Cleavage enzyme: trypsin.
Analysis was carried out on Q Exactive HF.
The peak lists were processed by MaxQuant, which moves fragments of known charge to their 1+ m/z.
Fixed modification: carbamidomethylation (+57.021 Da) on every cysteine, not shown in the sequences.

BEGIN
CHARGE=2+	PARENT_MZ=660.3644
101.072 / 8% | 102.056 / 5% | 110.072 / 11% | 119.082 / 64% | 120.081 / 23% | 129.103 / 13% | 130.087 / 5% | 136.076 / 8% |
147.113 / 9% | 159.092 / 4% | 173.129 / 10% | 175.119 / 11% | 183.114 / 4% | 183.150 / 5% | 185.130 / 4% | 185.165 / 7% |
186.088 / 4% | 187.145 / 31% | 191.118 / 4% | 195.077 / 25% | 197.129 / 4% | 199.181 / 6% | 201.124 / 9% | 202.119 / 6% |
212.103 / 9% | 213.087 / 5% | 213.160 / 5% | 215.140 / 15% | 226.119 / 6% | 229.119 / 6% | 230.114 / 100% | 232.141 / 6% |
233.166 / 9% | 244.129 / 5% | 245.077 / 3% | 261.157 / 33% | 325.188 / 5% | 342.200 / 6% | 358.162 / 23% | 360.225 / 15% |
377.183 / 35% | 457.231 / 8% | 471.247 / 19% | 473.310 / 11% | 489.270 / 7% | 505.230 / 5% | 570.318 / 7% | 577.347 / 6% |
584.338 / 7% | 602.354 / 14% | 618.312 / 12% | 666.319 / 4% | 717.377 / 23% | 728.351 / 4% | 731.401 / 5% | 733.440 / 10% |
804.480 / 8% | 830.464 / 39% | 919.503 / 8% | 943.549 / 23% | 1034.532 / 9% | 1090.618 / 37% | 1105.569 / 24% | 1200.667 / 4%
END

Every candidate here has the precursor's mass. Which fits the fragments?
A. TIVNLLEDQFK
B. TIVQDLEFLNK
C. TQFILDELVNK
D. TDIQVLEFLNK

(C)
For the b and y ions, the match counts are 4 for A, 4 for B, 11 for C and 2 for D.

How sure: firm
Fragment ions:
101.07  immonium Q
102.06  immonium E
120.08  immonium F
129.10  y1-18
130.09  y1-17
147.11  y1
185.17  int. LV-28
201.12  int. LD-28
202.12  a2
212.10  b2-18
213.09  b2-17
213.16  int. LV
229.12  int. LD
230.11  b2
244.13  y2-17
245.08  int. DE
261.16  y2
358.16  int. LDE
360.23  y3
377.18  b3
457.23  int. DELV
471.25  int. ILDE
473.31  y4
489.27  int. FILD
584.34  y5-18
602.35  y5
717.38  y6
830.46  y7
943.55  y8
1090.62  y9
1200.67  y10-18